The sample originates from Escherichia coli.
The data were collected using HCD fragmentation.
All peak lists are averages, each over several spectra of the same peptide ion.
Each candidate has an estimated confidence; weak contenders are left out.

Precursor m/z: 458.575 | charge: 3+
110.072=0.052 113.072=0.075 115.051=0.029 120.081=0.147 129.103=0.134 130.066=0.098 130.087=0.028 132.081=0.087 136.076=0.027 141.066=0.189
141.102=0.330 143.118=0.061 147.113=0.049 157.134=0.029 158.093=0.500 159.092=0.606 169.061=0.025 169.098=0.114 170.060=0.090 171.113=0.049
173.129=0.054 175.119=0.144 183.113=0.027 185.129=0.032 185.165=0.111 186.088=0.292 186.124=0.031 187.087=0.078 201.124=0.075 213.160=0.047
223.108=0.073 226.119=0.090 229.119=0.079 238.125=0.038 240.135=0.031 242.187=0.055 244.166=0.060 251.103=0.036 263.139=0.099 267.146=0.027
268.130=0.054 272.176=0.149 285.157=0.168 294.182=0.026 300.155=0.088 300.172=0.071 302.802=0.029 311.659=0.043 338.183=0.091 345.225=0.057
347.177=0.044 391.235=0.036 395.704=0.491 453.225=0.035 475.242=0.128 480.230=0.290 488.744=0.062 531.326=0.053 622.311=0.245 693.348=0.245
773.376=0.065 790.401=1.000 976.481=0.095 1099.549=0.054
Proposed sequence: NAVLWPAFHYR (firm)
Modified residues: none
Monoisotopic mass: 1372.7040 Da
Share of listed intensity explained: 75%
Protein: Trehalose-6-phosphate synthase (otsA, P31677)
Position in protein: 82-92
Matched peaks:
110.072=0.052(imm. H) 113.072=0.075(?) 115.051=0.029(?) 120.081=0.147(imm. F) 129.103=0.134(?) 130.066=0.098(?) 130.087=0.028(?) 132.081=0.087(?) 136.076=0.027(imm. Y) 141.066=0.189(?)
141.102=0.330(internal-PA-CO) 143.118=0.061(internal-AV-CO) 147.113=0.049(?) 157.134=0.029(?) 158.093=0.500(a2) 159.092=0.606(imm. W) 169.061=0.025(b2-NH3) 169.098=0.114(internal-PA) 170.060=0.090(?) 171.113=0.049(internal-AV)
173.129=0.054(?) 175.119=0.144(y1) 183.113=0.027(?) 185.129=0.032(?) 185.165=0.111(internal-VL-CO) 186.088=0.292(b2) 186.124=0.031(?) 187.087=0.078(?) 201.124=0.075(?) 213.160=0.047(internal-VL)
223.108=0.073(?) 226.119=0.090(?) 229.119=0.079(?) 238.125=0.038(y3^2) 240.135=0.031(?) 242.187=0.055(?) 244.166=0.060(?) 251.103=0.036(?) 263.139=0.099(?) 267.146=0.027(b3-H2O)
268.130=0.054(b3-NH3) 272.176=0.149(internal-LW-CO) 285.157=0.168(b3) 294.182=0.026(?) 300.155=0.088(?) 300.172=0.071(internal-LW) 302.802=0.029(?) 311.659=0.043(y4^2) 338.183=0.091(y2) 345.225=0.057(?)
347.177=0.044(y5^2) 391.235=0.036(?) 395.704=0.491(y6^2) 453.225=0.035(internal-PAFH) 475.242=0.128(y3) 480.230=0.290(y7-NH3^2) 488.744=0.062(y7^2) 531.326=0.053(?) 622.311=0.245(y4) 693.348=0.245(y5)
773.376=0.065(y6-NH3) 790.401=1.000(y6) 976.481=0.095(y7) 1099.549=0.054(?)